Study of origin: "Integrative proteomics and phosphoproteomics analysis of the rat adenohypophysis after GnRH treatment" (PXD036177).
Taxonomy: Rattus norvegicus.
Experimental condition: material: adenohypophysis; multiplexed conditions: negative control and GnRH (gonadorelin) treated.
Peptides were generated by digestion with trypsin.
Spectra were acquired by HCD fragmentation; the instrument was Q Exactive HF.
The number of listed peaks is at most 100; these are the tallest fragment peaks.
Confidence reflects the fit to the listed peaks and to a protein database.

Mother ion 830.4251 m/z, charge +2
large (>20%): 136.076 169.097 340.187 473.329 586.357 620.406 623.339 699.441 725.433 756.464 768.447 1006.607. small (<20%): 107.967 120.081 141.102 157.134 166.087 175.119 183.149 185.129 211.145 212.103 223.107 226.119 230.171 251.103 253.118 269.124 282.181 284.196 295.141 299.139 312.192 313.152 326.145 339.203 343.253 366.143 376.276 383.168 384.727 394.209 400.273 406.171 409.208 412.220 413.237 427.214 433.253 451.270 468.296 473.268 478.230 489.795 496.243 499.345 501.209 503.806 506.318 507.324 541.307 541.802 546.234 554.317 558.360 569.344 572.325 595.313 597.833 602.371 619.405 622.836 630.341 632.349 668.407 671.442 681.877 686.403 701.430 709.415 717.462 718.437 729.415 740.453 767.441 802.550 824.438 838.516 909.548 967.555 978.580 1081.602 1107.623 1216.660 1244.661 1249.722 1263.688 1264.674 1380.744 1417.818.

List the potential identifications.
(tmt)-GWLLGPNNYYSF (0.99)

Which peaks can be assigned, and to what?
imm(F) = 120.081; imm(Y) = 136.076; y1 = 166.087; cleaved tag = 230.171; y2 = 253.118; internal GPN = 269.124; internal LLG = 284.196; internal PNN = 326.145; internal GPNN = 383.168; b2 = 473.268; a3 = 558.360; b3 = 586.357; a4 = 671.442; b4 = 699.441; b5 = 756.464; b7 = 967.555; b8 = 1081.602; b9 = 1244.661

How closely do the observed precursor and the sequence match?
Using the theoretical m/z of 830.4221, one obtains an error of +3.7 ppm.